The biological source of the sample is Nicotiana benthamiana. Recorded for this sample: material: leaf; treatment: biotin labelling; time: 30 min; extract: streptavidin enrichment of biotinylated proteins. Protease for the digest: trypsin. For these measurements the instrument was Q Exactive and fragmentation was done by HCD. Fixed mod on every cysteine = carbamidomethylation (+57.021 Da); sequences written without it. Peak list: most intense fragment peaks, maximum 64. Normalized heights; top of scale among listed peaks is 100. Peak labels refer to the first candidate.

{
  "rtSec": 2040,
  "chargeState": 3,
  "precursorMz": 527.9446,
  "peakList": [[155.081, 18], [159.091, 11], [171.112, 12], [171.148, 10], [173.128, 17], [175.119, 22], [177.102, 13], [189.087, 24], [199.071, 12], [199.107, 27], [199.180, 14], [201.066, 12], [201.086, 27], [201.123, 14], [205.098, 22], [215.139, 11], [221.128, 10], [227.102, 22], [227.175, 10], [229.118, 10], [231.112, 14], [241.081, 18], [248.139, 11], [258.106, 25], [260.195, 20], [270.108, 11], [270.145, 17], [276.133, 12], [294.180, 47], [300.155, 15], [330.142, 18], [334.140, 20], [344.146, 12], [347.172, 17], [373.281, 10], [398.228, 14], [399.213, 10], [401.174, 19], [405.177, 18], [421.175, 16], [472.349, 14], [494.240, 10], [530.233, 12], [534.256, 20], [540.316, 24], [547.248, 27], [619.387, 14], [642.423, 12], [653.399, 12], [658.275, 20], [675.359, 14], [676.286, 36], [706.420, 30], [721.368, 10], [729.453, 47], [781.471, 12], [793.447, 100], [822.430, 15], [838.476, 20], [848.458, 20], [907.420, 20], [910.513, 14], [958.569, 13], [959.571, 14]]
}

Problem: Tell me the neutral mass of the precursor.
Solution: Evaluating 3 × (m/z − 1.00728) gives 1580.812 Da.

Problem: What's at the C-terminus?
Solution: K (lysine).

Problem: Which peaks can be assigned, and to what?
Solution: 260.20 (y2), 373.28 (y3), 472.35 (y4), 619.39 (y5), 706.42 (y6), 793.45 (y7), 276.13 (b2), 347.17 (b3), 547.25 (b5), 676.29 (b6), 729.45 (y7-CH4SO), 330.14 (b3-NH3), 401.17 (b4-NH3), 530.23 (b5-NH3), 658.28 (b6-H2O), 248.14 (a2), 334.14 (internal SM[+15.9949]V), 421.18 (internal SSM[+15.9949]V)

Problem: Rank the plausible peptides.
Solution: QFAAEEISSM[+15.9949]VLIK, probability 99%

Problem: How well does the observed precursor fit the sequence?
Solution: Against the calculated m/z of 527.9446, the error is 0.0 ppm.

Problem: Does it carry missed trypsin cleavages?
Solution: None were missed.

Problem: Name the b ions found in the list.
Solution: b2, b3, b5 and b6.

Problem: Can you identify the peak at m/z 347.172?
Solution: Ion b3 is the peak at m/z 347.172: the first 3 residues (QFA), charge 1+.